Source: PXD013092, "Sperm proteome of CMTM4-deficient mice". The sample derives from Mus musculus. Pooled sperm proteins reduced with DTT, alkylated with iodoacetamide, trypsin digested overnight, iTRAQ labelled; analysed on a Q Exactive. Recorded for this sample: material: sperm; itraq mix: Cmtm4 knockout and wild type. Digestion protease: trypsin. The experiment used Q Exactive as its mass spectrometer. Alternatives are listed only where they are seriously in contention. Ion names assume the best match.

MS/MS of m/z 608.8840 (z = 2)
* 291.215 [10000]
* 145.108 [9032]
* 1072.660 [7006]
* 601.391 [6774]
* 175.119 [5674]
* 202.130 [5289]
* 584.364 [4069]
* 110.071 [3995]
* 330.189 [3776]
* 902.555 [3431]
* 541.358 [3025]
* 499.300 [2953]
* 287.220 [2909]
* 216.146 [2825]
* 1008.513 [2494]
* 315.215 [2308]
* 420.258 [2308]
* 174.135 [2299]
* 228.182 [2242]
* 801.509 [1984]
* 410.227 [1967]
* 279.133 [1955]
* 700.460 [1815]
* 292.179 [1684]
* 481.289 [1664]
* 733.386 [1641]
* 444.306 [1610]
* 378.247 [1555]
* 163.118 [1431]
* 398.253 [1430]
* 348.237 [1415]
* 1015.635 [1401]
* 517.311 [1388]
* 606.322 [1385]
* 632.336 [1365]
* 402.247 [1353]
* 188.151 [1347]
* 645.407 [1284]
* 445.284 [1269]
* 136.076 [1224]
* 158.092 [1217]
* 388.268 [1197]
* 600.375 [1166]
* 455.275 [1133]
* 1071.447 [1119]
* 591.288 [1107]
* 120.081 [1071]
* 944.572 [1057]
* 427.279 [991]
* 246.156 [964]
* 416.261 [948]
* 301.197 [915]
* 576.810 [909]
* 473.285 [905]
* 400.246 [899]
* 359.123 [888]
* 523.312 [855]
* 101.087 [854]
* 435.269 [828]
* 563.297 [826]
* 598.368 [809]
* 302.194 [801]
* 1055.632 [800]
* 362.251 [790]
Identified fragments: y(1) +R at 175.119 | y(4) +PGK(+144.10) at 601.391 | y(4)++ at 301.197 | y(5) +V at 700.460 | y(6) +T at 801.509 | y(7) +T at 902.555 | y(8) +I at 1015.635 | b(1) +(+144.10)-G at 202.130 | b(2) +I at 315.215 | b(3) +T at 416.261 | b(4) +T at 517.311 | y(1)-NH3 at 158.092 | y(4)-NH3 at 584.364 | b(3)-H2O at 398.253 | b(4)-H2O at 499.300 | b(5)-H2O at 598.368 | a(1) at 174.135 | a(2) at 287.220 | a(3) at 388.268 | parent-NH3++ at 600.375 | internal-PGK(+144.10) at 427.279 | cleaved tag at 145.108
Likeliest peptide: (+144.10)-GITTVPGK(+144.10)R - 0.99
Monoisotopic mass: 1215.7543 Da; Precursor error: -0.7 ppm; Source protein: Ly6/PLAUR domain containing 10 (Lypd10, Q810N3); Protein positions: 81-89; Species: Mus musculus; Measured neutral mass: 1215.753 Da; Residues whose order the peaks leave open: P6-K8